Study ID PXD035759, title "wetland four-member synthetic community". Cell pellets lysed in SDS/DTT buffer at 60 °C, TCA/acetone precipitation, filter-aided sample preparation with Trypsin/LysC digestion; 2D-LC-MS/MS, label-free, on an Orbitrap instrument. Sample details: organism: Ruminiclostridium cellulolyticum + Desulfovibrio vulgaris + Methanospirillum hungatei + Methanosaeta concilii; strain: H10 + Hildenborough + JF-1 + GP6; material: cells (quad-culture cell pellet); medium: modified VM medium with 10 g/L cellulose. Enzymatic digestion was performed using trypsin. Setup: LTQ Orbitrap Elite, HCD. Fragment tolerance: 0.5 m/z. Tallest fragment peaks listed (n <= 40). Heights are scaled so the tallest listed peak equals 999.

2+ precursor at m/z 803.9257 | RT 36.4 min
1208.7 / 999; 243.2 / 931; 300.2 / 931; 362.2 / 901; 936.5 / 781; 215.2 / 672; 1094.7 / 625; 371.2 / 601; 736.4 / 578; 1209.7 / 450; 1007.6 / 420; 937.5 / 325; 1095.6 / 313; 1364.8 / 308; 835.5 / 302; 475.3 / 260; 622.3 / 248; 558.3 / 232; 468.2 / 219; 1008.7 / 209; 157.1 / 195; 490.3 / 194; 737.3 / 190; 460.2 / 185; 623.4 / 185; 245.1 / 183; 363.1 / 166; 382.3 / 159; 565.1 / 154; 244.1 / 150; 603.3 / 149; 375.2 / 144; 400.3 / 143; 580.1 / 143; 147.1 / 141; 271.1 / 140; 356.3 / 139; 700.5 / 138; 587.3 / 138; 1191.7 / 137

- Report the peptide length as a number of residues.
  It has 15 residues.

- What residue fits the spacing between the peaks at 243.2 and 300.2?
  The observed gap, 57.0, agrees with the residue mass of glycine (G), 57.0.

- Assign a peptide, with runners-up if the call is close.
  LEGVNSATVNFISQK
Chance of being right: 0.99
Close rivals: -

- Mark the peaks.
  147.1 -> y1 | 362.2 -> y3 | 475.3 -> y4 | 622.3 -> y5 | 736.4 -> y6 | 835.5 -> y7 | 936.5 -> y8 | 1007.6 -> y9 | 1094.7 -> y10 | 1208.7 -> y11 | 1364.8 -> y13 | 243.2 -> b2 | 300.2 -> b3 | 1191.7 -> y11-NH3 | 215.2 -> a2 | 371.2 -> a4 | 363.1 -> y3 iso1 | 737.3 -> y6 iso1 | 937.5 -> y8 iso1 | 1008.7 -> y9 iso1 | 1095.6 -> y10 iso1 | 1209.7 -> y11 iso1